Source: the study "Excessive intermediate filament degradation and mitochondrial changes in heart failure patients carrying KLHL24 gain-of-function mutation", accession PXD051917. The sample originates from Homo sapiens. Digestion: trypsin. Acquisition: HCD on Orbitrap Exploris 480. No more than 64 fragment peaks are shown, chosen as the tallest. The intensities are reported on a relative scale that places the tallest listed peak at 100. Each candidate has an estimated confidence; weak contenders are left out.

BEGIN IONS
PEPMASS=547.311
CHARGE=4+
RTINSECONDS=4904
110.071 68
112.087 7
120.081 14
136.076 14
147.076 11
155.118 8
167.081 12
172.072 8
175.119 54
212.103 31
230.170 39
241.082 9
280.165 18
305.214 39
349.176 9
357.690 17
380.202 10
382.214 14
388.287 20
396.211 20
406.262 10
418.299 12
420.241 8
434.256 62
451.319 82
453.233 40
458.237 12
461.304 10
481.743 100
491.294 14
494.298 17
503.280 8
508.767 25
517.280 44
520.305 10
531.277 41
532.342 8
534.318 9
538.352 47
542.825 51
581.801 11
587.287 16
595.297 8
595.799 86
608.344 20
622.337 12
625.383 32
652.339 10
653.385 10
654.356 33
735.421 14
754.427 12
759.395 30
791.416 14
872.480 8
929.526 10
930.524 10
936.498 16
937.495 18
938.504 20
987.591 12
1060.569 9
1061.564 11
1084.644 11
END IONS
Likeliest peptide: (+304.21)-ENPNLVMPPK(+304.21)PADR
Posterior probability: 0.99
Lower-ranked matches: none close
Molecular formula: C84[13C]14H162N22[15N]4O27S
Calculated monoisotopic mass: 2185.2175 Da
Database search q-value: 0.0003
From protein: Protein flightless-1 homolog (FLII, Q13045)
Protein positions: 372-385
Organism: Homo sapiens
Measured neutral mass: 2185.215 Da
Fragment annotation: 175.119: y1; 458.237: y4; 987.591: y6; 494.298: y6²⁺; 1084.644: y7; 542.825: y7²⁺; 608.344: y8²⁺; 434.256: b1; 759.395: b4; 872.480: b5; 531.277: b2-NH3; 406.262: a1; 520.305: a2; 112.087: imm. R-NH3; 305.214: whole tag